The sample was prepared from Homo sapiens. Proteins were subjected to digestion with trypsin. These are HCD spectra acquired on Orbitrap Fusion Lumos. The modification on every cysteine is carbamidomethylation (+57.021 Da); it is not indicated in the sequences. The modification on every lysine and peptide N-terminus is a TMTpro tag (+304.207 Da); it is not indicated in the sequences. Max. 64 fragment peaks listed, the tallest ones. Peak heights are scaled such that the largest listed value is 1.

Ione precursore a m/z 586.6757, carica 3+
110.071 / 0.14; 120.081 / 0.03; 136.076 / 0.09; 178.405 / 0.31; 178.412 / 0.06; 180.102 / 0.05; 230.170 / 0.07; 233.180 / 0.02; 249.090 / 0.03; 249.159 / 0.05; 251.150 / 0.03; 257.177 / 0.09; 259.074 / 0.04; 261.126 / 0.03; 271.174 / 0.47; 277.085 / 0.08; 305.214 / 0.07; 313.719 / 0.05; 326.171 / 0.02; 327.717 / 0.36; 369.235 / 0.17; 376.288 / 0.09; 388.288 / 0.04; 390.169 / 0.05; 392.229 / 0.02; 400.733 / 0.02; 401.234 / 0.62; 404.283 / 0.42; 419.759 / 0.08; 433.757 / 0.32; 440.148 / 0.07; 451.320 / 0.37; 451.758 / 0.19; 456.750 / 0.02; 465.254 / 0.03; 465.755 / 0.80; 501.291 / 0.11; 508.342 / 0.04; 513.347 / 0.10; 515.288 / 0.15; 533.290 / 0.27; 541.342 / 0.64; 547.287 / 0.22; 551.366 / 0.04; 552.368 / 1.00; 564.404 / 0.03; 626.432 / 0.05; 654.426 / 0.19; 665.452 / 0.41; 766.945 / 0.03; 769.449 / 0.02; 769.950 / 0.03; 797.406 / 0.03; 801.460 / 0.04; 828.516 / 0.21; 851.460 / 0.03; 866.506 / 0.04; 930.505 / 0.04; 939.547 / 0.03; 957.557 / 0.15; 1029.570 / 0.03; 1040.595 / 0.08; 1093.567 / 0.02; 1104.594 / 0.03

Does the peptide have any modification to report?
Yes; oxidation on M4.

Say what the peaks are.
451.320,y1
552.368,y2
665.452,y3
828.516,y4
957.557,y5
1104.594,y6
404.283,b1
541.342,b2
271.174,b2++
654.426,b3
327.717,b3++
801.460,b4
401.234,b4++
930.505,b5
465.755,b5++
1093.567,b6
547.287,b6++
939.547,y5-H2O
1040.595,y6-CH4SO
392.229,b4-H2O++
866.506,b5-CH4SO
456.750,b5-H2O++
1029.570,b6-CH4SO
376.288,a1
513.347,a2
626.432,a3
249.090,internal M[Oxidation]E-CO
251.150,internal HL
259.074,internal M[Oxidation]E-H2O
261.126,internal LM[Oxidation]
277.085,internal M[Oxidation]E
390.169,internal LM[Oxidation]E
440.148,internal M[Oxidation]EY
110.071,immonium H
136.076,immonium Y
305.214,cleaved tag

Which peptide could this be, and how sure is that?
VHLM[Oxidation]EYITK 0.99